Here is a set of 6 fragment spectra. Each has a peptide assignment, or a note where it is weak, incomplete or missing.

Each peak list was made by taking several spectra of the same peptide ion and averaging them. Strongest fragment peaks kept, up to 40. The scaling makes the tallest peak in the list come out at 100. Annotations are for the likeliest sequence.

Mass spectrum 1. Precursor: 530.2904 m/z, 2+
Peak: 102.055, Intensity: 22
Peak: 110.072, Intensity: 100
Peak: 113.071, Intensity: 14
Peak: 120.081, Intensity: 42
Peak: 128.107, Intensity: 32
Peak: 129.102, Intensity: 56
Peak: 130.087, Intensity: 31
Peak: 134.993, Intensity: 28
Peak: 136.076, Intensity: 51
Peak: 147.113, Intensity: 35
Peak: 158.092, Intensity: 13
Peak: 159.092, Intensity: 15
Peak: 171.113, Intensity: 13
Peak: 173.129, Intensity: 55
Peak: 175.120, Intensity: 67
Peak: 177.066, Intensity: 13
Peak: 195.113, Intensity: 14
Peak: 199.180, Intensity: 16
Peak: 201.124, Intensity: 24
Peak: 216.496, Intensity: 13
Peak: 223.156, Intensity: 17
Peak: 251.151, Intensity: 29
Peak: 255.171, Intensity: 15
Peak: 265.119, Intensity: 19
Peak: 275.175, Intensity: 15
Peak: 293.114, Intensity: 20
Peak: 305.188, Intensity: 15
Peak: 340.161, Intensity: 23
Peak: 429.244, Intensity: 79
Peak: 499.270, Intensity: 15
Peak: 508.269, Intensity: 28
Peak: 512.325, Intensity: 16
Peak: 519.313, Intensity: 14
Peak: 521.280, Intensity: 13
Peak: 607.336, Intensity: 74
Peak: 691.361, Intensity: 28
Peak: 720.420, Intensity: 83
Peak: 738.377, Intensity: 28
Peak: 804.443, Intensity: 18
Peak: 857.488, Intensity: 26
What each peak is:
ion	m/z
y(1) +R	175.120
y(3) +WF	508.269
y(4) +V	607.336
y(5) +L	720.420
y(6) +H	857.488
y(6)^2+	429.244
b(3) +TTH	340.161
y(1)-NH3	158.092
parent-H2O^2+	521.280
internal HL-CO	223.156
internal HL	251.151
H immonium	110.072
F immonium	120.081
W immonium	159.092
Sequences that fit:
1. TTHLVWFR - 0.99

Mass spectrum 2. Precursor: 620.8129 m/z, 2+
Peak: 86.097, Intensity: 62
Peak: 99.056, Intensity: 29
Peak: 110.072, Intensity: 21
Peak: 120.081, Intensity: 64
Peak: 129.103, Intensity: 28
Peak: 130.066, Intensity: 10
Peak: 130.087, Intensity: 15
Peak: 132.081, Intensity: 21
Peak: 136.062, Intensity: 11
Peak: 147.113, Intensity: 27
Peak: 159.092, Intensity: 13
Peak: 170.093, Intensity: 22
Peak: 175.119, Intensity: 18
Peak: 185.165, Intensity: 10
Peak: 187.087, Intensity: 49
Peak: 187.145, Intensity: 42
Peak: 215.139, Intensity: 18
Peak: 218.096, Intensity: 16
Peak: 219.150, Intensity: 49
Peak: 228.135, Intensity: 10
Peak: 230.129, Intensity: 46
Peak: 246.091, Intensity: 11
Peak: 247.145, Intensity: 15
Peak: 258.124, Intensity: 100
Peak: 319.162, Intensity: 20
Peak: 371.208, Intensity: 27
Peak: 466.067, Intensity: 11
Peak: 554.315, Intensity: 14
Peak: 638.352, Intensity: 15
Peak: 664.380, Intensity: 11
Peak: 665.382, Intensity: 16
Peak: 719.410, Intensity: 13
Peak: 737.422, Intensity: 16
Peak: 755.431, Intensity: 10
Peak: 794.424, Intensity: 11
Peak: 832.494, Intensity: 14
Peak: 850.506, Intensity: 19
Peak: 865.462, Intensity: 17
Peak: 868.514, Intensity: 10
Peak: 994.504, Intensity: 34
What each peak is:
ion	m/z
y(1) +K	147.113
b(2) +TL	215.139
b(7)	755.431
y(1)-H2O	129.103
y(1)-NH3	130.087
b(7)-H2O	737.422
b(8)-H2O	794.424
a(2)	187.145
L/I immonium	86.097
Sequences that fit:
1. TLAQEVLGT(ph)TK - 0.55
2. T(ph)LAQEVLGTTK - 0.15
3. TLAQEVLGTT(ph)K - 0.15
Too few site-determining ions to place the modification firmly.

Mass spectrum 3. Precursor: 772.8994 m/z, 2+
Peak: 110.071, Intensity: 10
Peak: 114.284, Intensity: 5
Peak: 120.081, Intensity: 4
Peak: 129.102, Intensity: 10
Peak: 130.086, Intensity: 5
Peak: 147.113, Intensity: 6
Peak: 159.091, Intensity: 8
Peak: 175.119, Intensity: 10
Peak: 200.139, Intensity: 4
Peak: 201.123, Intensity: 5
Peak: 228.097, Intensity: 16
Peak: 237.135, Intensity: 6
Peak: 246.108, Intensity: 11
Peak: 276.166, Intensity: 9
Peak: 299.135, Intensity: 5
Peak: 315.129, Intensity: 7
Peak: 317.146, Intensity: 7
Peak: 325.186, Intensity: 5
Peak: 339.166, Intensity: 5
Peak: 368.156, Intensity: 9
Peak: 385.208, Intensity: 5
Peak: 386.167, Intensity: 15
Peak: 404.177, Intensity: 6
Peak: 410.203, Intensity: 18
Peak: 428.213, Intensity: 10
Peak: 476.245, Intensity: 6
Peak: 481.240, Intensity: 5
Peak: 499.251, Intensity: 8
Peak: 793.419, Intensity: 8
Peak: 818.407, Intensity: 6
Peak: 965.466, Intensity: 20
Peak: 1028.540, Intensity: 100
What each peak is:
ion	m/z
y(1) +R	175.119
y(2) +T	276.166
y(7)	818.407
y(9) +PL	1028.540
b(3) +SSA	246.108
b(4) +A	317.146
b(5) +S	404.177
b(3)-H2O	228.097
b(4)-H2O	299.135
b(5)-H2O	386.167
b(6)-H2O	499.251
internal SI	201.123
internal VEAQ	428.213
Sequences that fit:
1. SSAASIPLN(deam)VEAQTR - 0.95
2. SSAASIPLNVEAQ(deam)TR - 0.05
Too few site-determining ions to place the modification firmly.

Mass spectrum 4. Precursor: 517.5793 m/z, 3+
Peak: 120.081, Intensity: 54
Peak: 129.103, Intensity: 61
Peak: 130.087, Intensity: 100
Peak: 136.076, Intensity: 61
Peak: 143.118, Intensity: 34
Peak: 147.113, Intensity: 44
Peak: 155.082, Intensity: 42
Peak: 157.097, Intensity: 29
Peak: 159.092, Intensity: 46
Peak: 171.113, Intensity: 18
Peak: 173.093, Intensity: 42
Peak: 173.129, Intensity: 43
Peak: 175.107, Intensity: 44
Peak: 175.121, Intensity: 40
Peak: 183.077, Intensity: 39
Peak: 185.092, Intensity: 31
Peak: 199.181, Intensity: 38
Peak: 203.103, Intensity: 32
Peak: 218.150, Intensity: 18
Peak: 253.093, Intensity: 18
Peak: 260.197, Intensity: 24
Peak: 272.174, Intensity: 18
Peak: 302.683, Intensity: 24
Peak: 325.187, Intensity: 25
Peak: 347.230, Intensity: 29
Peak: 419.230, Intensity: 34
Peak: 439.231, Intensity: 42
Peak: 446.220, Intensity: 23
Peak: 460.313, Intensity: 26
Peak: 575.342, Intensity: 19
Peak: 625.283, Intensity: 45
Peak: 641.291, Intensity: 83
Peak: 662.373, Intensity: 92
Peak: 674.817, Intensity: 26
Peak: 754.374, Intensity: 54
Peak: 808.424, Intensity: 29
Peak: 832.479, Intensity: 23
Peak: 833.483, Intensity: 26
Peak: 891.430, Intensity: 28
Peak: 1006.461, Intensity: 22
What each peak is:
ion	m/z
y(1) +R	175.121
y(3) +YT	439.231
y(5) +SD	641.291
y(6) +I	754.374
y(7) +H	891.430
y(7)^2+	446.220
y(8) +D	1006.461
y(10)^2+ +GW	625.283
y(11)^2+ +V	674.817
b(2) +TT	203.103
b(2)-H2O	185.092
a(2)	175.107
Y immonium	136.076
W immonium	159.092
Sequences that fit:
1. TTVGWDHISDYTR - 0.99

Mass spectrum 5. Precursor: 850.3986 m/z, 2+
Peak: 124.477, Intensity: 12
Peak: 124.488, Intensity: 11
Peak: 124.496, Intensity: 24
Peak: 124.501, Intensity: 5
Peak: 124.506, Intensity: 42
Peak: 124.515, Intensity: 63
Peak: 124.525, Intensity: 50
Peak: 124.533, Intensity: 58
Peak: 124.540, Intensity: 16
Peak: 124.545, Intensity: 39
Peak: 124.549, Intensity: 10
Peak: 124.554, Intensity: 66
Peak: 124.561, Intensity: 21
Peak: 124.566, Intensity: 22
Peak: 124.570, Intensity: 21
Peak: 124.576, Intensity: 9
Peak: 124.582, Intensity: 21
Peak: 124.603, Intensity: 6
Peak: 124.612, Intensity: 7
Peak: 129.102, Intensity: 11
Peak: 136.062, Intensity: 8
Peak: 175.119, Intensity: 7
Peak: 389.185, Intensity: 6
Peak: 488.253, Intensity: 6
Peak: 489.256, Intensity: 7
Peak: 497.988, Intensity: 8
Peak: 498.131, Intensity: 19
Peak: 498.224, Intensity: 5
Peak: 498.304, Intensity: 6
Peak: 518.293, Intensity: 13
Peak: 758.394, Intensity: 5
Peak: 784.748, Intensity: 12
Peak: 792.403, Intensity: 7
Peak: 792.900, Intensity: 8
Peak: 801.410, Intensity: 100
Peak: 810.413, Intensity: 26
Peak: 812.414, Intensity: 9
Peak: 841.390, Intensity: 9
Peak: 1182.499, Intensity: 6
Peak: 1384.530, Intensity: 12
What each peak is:
ion	m/z
y(1) +R	175.119
y(4) +ELT	518.293
b(10)	1182.499
parent-H3PO4^2+	801.410
parent-H2O^2+	841.390
Sequences that fit:
1. TGELTRT(ph)EVDELTR - 0.25
2. TGELT(ph)RTEVDELTR - 0.15
3. T(ph)GELTRTEVDELTR - 0.15
4. something else - 0.45
Too few site-determining ions to place the modification firmly.

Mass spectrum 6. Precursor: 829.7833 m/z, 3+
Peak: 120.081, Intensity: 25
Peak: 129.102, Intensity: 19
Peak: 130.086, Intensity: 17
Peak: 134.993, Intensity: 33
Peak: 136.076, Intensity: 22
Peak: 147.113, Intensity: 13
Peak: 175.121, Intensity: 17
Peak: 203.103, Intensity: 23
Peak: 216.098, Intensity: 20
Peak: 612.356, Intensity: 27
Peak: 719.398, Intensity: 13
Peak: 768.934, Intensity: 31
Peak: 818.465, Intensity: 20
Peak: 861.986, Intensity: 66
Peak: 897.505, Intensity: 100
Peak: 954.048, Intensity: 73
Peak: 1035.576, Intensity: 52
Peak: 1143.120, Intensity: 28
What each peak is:
ion	m/z
y(1) +R	175.121
y(10)^2+	612.356
y(12)^2+ +VD	719.398
y(13)^2+ +V	768.934
y(14)^2+ +V	818.465
y(15)^2+ +S	861.986
y(16)^2+ +A	897.505
y(17)^2+ +L	954.048
y(18)^2+ +Y	1035.576
y(20)^2+ +SQ	1143.120
b(2) +TT	203.103
internal SQ	216.098
F immonium	120.081
Y immonium	136.076
Sequences that fit:
1. TTSQYLASVVVDNLPPRPFNIR - 0.90

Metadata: Organism: Escherichia coli. Precursors were fragmented using HCD.